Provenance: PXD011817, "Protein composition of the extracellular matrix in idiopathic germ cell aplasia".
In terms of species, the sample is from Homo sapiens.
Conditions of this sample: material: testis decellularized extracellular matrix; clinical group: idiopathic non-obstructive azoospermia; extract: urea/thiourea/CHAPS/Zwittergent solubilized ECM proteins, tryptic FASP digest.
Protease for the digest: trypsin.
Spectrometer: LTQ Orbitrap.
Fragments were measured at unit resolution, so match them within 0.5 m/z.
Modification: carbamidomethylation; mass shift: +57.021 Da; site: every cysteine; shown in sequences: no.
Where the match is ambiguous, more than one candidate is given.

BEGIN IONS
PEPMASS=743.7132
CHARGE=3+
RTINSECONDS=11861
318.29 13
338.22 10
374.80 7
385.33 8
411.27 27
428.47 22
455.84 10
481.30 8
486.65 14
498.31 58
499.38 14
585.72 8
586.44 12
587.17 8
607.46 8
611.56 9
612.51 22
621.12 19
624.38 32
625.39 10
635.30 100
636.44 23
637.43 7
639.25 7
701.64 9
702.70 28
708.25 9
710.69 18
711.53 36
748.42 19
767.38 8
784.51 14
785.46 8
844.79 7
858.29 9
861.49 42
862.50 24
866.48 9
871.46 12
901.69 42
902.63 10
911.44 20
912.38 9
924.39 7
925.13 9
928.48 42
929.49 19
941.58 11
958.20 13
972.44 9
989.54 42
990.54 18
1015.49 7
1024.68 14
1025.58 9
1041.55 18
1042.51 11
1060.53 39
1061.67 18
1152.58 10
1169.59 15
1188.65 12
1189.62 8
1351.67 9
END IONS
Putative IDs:
  [Carbamyl]-RVEPVCSGLQAQILHCYR (80%)
  anything else (20%)
Annotated peaks:
y4 635.30
y3 498.31
b8 928.48
y6 861.49
y15++ 901.69
y7 989.54
y8 1060.53
b5 624.38
b3-NH3 411.27
y6 13C 862.50
y4 13C 636.44
b8-NH3 911.44
b8 13C 929.49
b11++ 621.12
y5 748.42
y7 13C 990.54
y8 13C 1061.67
b9 1041.55
b10 1169.59
y3 13C 499.38
b6 784.51
y4++ 318.29
y9 1188.65
b7 871.46
b9 13C 1042.51
y2 338.22
b5 13C 625.39
b10-NH3 1152.58
b8-NH3 13C 912.38
b15++ 866.48
b6 13C 785.46
b6-NH3 767.38
y3-NH3 481.30
y9 13C 1189.62
y5++ 374.80
y17++ 1015.49